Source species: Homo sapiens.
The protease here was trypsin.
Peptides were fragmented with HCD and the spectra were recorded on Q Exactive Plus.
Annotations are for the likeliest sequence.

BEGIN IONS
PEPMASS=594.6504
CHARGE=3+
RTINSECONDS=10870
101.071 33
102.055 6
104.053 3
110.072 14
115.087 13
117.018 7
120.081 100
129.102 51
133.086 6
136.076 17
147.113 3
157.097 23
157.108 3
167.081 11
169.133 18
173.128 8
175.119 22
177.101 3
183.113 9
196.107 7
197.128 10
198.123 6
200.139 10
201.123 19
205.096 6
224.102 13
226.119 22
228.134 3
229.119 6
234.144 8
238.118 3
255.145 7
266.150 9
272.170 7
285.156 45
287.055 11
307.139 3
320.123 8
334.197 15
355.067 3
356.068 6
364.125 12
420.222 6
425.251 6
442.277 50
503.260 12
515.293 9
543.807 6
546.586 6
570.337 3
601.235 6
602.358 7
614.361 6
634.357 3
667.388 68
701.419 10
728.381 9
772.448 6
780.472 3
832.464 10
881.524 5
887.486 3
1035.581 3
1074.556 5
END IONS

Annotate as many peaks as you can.
175.119 -> y1 +R; 442.277 -> y4 +PVA; 570.337 -> y5 +Q; 667.388 -> y6 +P; 334.197 -> y6++; 780.472 -> y7 +I; 881.524 -> y8 +T; 157.097 -> b2 +GV; 285.156 -> b3 +Q; 157.108 -> y1-H2O; 425.251 -> y4-NH3; 129.102 -> a2; 364.125 -> internal PVS(ph); 101.071 -> imm(Q)

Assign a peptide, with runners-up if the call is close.
GVQVPVS(ph)PGTIPQPVAR
Probability correct: 99%
Also possible: none

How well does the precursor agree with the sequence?
m/z (calc) = 594.6485; error = +3.2 ppm.

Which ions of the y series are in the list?
y1, y4, y5, y6, y7 and y8.